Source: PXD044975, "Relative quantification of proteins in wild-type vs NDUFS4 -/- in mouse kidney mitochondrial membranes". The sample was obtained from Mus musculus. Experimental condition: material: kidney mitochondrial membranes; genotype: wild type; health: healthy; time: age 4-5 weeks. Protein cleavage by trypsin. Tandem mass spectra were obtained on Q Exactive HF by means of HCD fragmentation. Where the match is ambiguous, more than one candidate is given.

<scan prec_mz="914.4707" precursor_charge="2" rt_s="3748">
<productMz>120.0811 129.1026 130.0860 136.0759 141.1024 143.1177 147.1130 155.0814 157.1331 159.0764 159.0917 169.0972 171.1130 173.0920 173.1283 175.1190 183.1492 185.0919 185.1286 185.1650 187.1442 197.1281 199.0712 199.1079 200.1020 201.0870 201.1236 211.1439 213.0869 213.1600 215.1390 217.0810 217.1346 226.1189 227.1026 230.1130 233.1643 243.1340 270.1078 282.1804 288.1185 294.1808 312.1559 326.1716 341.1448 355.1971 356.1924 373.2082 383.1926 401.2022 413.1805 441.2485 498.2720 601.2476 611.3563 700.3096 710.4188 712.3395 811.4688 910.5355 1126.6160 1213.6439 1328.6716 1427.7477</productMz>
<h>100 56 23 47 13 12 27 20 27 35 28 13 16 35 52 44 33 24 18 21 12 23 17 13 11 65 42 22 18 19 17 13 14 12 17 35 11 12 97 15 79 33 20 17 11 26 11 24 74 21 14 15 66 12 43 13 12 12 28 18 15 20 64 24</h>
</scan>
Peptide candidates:
* AESLVDSSEVTVIGFFK, probability 99%
Molecular formula: C83H130N18O28
Calculated monoisotopic mass: 1826.9302 Da
Mass error: -1.8 ppm
Intensity explained: 63%
Bond coverage: 14 of 16
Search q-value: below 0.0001
Species: Mus musculus
Precursor neutral mass: 1826.927 Da
Annotated peaks:
- F immonium, 120.0811
- y1-H2O, 129.1026
- y1-NH3, 130.0860
- internal IG-CO, 143.1177
- y1, 147.1130
- internal IG, 171.1130
- a2, 173.0920
- internal SL-CO, 173.1283
- internal LV-CO, 185.1650
- internal ES-H2O, 199.0712
- b2, 201.0870
- internal SL, 201.1236
- internal LV, 213.1600
- internal ES, 217.0810
- b3-H2O, 270.1078
- b3, 288.1185
- y2, 294.1808
- a4, 373.2082
- b4-H2O, 383.1926
- b4, 401.2022
- y3, 441.2485
- y4, 498.2720
- y5, 611.3563
- y6, 710.4188
- y7, 811.4688
- y8, 910.5355
- y10, 1126.6160
- y11, 1213.6439
- y12, 1328.6716
- y13, 1427.7477